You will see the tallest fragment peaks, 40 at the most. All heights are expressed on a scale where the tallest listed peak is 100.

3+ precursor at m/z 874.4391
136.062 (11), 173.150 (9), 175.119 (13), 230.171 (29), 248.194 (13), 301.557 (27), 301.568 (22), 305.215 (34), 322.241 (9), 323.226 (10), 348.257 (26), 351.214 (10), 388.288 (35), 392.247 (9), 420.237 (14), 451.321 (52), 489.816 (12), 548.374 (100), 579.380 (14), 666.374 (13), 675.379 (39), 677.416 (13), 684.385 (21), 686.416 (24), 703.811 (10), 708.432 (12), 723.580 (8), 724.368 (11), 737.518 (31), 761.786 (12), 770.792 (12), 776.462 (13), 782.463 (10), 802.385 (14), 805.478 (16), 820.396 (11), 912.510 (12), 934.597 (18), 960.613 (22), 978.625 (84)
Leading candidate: [TMTpro]-K[TMTpro]GTT[Phospho]PPRSPES[Phospho]S[Phospho]PK[TMTpro] (confidence 0.45); [TMTpro]-K[TMTpro]GTT[Phospho]PPRS[Phospho]PESS[Phospho]PK[TMTpro] (confidence 0.15); anything else (confidence 0.40)
The peaks do not settle the modification site.
Peak annotations, assuming the first:
y(1) 451.321
y(2) 548.374
b(1) 737.518
y(10)-H3PO4(2+) 724.368
b(4)-H3PO4 978.625
b(4)-H3PO4(2+) 489.816
b(8)-H3PO4(2+) 708.432
PPR internal 351.214
cleaved tag 305.215

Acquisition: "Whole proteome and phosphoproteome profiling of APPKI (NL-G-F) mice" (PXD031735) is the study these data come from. Sample source (organism): Mus musculus. Recorded for this sample: material: brain. Peptides were generated by digestion with trypsin. MS2 spectra: HCD, acquired on Q Exactive HF.